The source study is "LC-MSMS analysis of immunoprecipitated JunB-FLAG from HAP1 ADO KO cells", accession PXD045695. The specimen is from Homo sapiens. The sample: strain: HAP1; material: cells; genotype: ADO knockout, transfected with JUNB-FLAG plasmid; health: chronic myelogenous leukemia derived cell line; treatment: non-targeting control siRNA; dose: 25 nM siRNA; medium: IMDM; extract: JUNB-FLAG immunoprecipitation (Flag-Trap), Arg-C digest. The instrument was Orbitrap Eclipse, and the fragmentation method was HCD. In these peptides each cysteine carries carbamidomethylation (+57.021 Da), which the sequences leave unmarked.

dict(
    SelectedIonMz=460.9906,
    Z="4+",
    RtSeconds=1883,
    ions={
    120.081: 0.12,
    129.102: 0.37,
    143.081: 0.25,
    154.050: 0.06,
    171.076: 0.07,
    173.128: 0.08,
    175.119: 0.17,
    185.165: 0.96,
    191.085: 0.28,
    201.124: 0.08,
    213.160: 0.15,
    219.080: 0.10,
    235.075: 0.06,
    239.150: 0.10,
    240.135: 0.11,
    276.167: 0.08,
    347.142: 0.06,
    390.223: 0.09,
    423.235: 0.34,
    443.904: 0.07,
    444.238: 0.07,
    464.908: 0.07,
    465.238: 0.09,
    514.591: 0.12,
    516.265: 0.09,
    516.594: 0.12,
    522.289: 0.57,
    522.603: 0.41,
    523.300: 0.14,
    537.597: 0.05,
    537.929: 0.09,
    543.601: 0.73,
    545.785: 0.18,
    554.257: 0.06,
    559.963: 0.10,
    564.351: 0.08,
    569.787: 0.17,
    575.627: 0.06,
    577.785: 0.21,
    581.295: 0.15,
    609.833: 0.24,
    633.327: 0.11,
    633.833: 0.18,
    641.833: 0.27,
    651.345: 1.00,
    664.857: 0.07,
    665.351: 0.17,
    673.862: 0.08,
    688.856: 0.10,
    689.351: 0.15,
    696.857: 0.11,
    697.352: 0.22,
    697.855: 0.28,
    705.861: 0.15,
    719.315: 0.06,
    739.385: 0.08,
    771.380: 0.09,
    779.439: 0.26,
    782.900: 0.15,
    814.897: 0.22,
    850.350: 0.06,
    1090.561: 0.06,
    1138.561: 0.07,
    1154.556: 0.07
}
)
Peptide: VISMQKGGNM(ox)KEVFTR - 0.70 or VISM(ox)QKGGNMKEVFTR - 0.25
These differ only in where the modification sits.
Protein's organism: Homo sapiens; Observed mass: 1839.933 Da
Ion assignments (best match):
651.345: y(5)
185.165: a(2)
543.601: y(14)+++
522.603: b(14)+++
423.235: y(3)
191.085: internal SM-CO
697.855: y(12)-NH3++ isotope
641.833: y(11)++
779.439: y(6)
609.833: y(11)-CH4SO++
697.352: y(12)-NH3++
814.897: y(14)++
577.785: y(10)++
545.785: y(10)-CH4SO++
175.119: y(1)
782.900: y(14)-CH4SO++
581.295: y(15)+++
213.160: b(2)
705.861: y(12)++
120.081: imm(F)
514.591: y(13)+++
696.857: y(12)-H2O++
219.080: internal SM
771.380: y(13)++
390.223: y(6)++
673.862: y(12)-CH4SO++
739.385: y(13)-CH4SO++
201.124: internal IS
276.167: y(2)
173.128: internal IS-CO
1154.556: y(10)
1090.561: y(10)-CH4SO